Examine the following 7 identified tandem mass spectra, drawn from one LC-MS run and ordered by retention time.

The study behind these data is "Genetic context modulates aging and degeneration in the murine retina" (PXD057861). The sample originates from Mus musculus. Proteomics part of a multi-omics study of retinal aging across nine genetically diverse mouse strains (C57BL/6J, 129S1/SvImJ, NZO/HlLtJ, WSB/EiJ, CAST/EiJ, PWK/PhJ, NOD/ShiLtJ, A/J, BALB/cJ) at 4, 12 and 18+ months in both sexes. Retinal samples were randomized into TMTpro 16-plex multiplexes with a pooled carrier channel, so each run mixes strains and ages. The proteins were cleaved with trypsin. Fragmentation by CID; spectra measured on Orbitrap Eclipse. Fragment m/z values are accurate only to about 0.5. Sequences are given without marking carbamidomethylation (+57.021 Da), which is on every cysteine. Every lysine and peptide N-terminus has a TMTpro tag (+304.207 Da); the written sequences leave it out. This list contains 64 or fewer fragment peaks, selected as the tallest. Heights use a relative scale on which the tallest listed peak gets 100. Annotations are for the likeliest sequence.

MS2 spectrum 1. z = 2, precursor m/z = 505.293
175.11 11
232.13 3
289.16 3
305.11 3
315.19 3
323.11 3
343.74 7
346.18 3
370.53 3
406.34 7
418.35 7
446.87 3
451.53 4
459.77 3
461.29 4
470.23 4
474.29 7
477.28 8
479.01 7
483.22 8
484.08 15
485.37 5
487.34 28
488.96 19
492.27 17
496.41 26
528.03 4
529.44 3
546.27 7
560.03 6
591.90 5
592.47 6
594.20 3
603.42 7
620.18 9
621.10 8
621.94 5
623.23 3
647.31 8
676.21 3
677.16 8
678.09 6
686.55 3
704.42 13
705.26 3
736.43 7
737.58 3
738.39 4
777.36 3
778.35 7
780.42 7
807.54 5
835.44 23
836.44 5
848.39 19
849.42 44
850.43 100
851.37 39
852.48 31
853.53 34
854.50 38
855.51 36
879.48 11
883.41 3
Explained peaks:
y1 +R	175.11
y2 +G	232.13
b2 +LA	488.96
b3 +G	546.27
b4 +M	677.16
b5 +T	778.35
b6 +G	835.44
a2	461.29
precursor-18^2	496.41
b6 iso1	836.44
Proposed peptides:
1. LAGMTGR (good)
Modifications: only the fixed ones
Order not shown by the fragments: L1-A2

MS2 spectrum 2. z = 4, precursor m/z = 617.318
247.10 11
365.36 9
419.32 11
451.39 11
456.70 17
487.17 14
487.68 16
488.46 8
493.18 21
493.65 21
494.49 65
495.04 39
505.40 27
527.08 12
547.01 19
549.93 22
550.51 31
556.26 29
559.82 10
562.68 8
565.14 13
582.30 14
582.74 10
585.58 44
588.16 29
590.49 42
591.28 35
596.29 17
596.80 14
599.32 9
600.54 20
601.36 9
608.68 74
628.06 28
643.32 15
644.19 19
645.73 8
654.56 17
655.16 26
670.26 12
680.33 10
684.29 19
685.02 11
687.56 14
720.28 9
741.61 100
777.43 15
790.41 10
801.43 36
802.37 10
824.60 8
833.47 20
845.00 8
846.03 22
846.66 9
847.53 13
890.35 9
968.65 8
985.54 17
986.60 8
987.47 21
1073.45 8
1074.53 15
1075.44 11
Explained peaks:
y5	600.54
y6 +S	687.56
y7 +N	801.43
y9 +PS	985.54
y9^2	493.65
y10^2 +N	550.51
b2 +AE	505.40
b4^2 +SH	365.36
b8^2	628.06
b9^2 +I	684.29
b10^2 +N	741.61
b10^3	495.04
b12^2 +PS	833.47
b12-18^2	824.60
y5 iso1	601.36
y7 iso1	802.37
y9 iso1	986.60
Proposed peptides:
1. AESHCLDHINPSNSLVNVR (firm)
Modifications: only the fixed ones
Order not shown by the fragments: A1-E2, S3-H4, C5-H8, P11-S12, L15-R19

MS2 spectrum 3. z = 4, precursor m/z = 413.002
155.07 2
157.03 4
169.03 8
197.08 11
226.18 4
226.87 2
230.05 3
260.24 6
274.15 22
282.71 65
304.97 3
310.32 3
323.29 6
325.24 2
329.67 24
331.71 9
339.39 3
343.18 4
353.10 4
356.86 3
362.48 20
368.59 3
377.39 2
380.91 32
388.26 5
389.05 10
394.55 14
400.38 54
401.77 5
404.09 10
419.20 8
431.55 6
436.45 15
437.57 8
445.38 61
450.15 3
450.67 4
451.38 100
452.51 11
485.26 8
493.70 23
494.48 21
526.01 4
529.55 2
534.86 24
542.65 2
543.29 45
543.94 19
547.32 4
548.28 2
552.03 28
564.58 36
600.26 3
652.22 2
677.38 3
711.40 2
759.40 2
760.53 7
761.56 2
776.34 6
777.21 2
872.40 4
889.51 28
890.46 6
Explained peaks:
y1 +K	451.38
y2 +L	564.58
y2^2	282.71
y4 +PV	760.53
y4^2	380.91
y7^2 +DNI	552.03
b1 +G	362.48
b3 +GQ	547.32
b5 +DN	776.34
b5^2	389.05
b6 +I	889.51
b6^2	445.38
b8^2 +PV	543.29
b6-18^2	436.45
y1 iso1	452.51
y4 iso1	761.56
b5 iso1	777.21
b6 iso1	890.46
Proposed peptides:
1. GGQDNIPVLK (firm)
Modifications: only the fixed ones
Order not shown by the fragments: G2-Q3, D4-N5, P7-V8

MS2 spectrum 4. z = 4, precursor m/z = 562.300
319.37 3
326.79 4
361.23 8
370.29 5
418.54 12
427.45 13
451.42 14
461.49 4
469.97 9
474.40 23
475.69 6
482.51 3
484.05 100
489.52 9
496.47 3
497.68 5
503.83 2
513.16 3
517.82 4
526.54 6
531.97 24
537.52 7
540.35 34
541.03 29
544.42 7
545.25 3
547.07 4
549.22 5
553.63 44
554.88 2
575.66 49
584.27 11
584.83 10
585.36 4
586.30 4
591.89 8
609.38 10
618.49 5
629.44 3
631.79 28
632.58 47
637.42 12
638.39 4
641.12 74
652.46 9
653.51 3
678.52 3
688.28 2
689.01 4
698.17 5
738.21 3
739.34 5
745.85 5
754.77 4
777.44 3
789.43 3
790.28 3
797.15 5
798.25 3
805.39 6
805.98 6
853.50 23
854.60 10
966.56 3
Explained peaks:
y2 +WR	361.23
y3 +L	474.40
y4 +Y	637.42
y9^2	584.27
y10^2 +L	641.12
b2 +AL	489.52
b3 +Y	652.46
b5 +SN	853.50
b6 +I	966.56
b6^2	484.05
b7^2 +L	540.35
a2	461.49
y4 iso1	638.39
b3 iso1	653.51
b5 iso1	854.60
Proposed peptides:
1. ALYSNILGEENTYLWR (firm)
Modifications: only the fixed ones
Order not shown by the fragments: A1-L2, S4-N5, G8-T12, W15-R16

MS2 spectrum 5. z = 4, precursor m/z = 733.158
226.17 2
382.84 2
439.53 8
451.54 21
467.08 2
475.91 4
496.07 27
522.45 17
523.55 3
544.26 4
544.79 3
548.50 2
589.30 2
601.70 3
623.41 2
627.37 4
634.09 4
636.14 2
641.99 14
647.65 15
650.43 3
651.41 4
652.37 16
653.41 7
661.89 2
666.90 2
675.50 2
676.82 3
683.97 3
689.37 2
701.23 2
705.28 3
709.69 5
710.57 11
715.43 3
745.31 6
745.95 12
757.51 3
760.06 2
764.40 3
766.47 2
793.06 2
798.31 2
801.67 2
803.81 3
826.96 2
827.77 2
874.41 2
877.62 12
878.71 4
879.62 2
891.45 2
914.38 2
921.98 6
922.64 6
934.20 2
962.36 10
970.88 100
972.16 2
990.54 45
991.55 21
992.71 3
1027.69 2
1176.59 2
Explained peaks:
y1 +K	451.54
y2 +A	522.45
y3 +Q	650.43
y4 +N	764.40
y5^2 +W	475.91
y13^2	921.98
y14^2 +P	970.88
b3 +FSL	652.37
b5 +PQ	877.62
b6^2 +L	496.07
b11-18^2	745.95
b15^2 or b6	990.54
y2 iso1	523.55
b3 iso1	653.41
b5 iso1	878.71
Proposed peptides:
1. FSLPQLPPNPLEQDVWNQAK (good)
Modifications: only the fixed ones
Order not shown by the fragments: F1-L3, P4-Q5, P8-V15

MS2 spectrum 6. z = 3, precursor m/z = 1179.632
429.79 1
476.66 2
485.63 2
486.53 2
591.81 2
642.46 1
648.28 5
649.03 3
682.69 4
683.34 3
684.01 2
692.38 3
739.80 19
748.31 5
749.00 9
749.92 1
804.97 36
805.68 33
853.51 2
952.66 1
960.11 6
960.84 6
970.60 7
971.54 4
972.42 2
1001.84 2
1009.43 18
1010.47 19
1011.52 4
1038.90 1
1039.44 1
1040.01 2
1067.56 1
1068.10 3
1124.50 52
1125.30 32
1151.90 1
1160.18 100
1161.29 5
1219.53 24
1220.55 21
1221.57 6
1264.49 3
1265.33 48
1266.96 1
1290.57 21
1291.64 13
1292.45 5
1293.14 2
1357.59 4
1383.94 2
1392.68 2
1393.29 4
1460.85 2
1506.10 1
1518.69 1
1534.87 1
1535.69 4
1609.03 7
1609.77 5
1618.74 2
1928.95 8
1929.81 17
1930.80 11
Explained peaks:
y10	1009.43
y12 +PL	1219.53
y13 +A	1290.57
y17	1618.74
y20 +PNV	1928.95
b6	970.60
b7 +P	1067.56
b8^2 +D	591.81
b9^2 +L	648.28
b10^2 +S	692.38
b11^2 +L	748.31
b12 +L	1609.03
b12^2	804.97
b15^2 +PNV	960.11
b16^2 +T	1010.47
b19^2 +GGL	1124.50
b6 iso1	971.54
y12 iso1	1220.55
y13 iso1	1291.64
Proposed peptides:
1. SHIQSLPDLSLLPNVTGGLAPLPSAGDLFSTD (firm)
Modifications: only the fixed ones
Order not shown by the fragments: S1-L6, P13-V15, G17-L19, P21-L22, P23-D32

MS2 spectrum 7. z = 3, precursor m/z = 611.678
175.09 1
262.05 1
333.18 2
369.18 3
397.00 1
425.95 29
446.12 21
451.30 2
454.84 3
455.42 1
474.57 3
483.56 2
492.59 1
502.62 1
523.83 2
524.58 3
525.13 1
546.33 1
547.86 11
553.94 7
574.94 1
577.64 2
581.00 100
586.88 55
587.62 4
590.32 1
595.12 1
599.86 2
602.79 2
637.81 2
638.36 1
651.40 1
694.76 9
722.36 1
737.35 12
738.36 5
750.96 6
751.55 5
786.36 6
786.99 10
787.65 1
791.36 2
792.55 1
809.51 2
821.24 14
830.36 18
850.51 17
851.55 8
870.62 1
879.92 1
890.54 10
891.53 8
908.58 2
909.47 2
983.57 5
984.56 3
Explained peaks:
y5	446.12
y10	983.57
b4	737.35
b4^2	369.18
b5 +L	850.51
b5^2	425.95
b8^2 +PVD	581.00
b10^2 +II	694.76
b11^2 +L	750.96
b12^2 +A	786.36
b13^2 +S	830.36
b14^3 +V	586.88
b13-18^2	821.24
b4 iso1	738.36
b5 iso1	851.55
y10 iso1	984.56
Proposed peptides:
1. SSEELPVDIILASVG (good)
Modifications: only the fixed ones
Order not shown by the fragments: S1-E4, P6-D8